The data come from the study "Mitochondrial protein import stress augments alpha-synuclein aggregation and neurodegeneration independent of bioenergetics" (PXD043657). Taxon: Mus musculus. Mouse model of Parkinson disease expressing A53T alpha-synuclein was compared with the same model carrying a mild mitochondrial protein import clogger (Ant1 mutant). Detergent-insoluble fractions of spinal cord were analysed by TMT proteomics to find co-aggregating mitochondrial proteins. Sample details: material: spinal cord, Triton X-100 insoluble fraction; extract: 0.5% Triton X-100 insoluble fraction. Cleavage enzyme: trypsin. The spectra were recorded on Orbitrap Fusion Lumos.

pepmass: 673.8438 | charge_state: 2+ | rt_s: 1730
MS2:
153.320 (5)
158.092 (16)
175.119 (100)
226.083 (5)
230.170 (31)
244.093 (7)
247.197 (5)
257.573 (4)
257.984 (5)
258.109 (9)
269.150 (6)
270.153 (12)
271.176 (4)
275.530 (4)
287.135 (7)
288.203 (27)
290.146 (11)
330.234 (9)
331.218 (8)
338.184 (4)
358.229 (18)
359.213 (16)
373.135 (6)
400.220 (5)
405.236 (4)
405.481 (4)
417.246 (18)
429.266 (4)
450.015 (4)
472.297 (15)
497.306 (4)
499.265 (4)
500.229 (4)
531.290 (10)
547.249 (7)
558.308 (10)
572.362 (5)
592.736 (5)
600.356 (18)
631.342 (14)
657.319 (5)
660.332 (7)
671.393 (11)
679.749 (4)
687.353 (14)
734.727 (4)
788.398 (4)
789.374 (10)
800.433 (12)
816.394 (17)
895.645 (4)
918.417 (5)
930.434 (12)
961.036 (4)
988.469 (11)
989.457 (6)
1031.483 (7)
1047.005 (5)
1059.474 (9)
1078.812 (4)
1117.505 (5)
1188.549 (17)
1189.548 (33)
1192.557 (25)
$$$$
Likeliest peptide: [TMT6plex]-QAEEENELR
Confidence: 99%
Error: +4.0 ppm; Intensity explained: 52%; Cleavages seen: 8 of 8; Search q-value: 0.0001; Protein: Formin-like protein 2 (Fmnl2, A2APV2); Position in protein: 982-990; Organism: Mus musculus; Observed mass: 1345.673 Da; Residues the ladder does not order: none
Peak assignments:
175.12 → y1
230.17 → whole tag
288.20 → y2
358.23 → b1
417.25 → y3
816.39 → b5
158.09 → y1-NH3
687.35 → b4
930.43 → b6
558.31 → b3
789.37 → y6
531.29 → y4
330.23 → a1
1059.47 → b7
660.33 → y5
1031.48 → a7
244.09 → internal EN
373.14 → internal EEN
989.46 → y8
400.22 → y3-NH3
918.42 → y7
226.08 → internal EN-H2O
788.40 → a5
271.18 → y2-NH3
429.27 → b2